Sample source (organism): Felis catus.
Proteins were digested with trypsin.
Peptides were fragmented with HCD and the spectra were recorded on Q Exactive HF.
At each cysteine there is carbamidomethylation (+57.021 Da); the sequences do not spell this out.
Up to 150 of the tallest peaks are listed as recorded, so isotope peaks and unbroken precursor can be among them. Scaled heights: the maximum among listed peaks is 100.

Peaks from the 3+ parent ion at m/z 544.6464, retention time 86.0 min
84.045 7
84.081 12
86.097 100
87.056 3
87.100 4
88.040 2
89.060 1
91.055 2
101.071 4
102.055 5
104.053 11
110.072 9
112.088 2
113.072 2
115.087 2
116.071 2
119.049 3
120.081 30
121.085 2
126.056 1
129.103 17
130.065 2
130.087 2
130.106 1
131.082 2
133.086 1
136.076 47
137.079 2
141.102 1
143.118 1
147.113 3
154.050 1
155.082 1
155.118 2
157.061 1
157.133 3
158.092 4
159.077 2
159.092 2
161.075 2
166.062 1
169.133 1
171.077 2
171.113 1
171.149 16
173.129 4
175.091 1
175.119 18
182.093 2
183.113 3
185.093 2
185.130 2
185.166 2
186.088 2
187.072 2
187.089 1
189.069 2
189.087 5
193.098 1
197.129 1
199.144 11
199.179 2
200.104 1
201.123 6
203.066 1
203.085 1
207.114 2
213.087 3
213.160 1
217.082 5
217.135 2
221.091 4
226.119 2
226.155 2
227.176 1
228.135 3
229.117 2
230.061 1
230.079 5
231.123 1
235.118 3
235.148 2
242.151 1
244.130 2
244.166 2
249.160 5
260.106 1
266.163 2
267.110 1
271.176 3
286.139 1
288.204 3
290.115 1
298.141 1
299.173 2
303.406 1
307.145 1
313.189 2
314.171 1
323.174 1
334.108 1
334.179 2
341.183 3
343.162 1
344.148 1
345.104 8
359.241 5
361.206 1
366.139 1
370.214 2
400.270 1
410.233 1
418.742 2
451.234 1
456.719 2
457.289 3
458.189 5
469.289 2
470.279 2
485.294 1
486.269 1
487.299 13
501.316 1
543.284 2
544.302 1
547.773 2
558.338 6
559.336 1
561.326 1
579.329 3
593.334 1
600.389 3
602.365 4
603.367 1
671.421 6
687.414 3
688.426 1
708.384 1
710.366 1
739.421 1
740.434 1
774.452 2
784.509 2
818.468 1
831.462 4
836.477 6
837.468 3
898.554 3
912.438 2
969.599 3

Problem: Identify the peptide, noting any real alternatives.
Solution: VVIYGMANLLTGPKR, 0.99

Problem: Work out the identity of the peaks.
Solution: 175.12 y(1)+, 400.27 y(3)+, 457.29 y(4)+, 558.34 y(5)+, 671.42 y(6)+, 784.51 y(7)+, 898.55 y(8)+, 485.29 y(9)++, 579.33 y(11)++, 199.14 b(2)+, 158.09 y(1)-NH3+, 171.15 a(2)+, 131.08 internal TG-CO, 155.08 internal GP, 159.08 internal TG, 161.08 internal GM-CO, 175.09 internal MA-CO, 185.17 internal VI-CO, 186.09 internal AN, 189.07 internal GM, 193.10 internal YG-CO, 203.09 internal MA, 213.16 internal VI, 221.09 internal YG, 226.16 internal PK, 227.18 internal LL, 228.14 internal NL, 260.11 internal GMA, 299.17 internal ANL, 334.18 internal IYG, 84.08 imm K-NH3, 86.10 imm L/I, 87.06 imm N, 104.05 imm M, 112.09 imm R-NH3, 136.08 imm Y, 87.10 imm L/I 13C, 137.08 imm Y 13C, 187.09 internal AN 13C, 559.34 y(5)+ 13C

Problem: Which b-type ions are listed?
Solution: b2.

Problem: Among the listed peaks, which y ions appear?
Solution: y1, y3, y4, y5, y6, y7, y8, y9 and y11.

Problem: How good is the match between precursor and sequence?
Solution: The calculated m/z comes out at 544.6482, for an error of -3.4 ppm.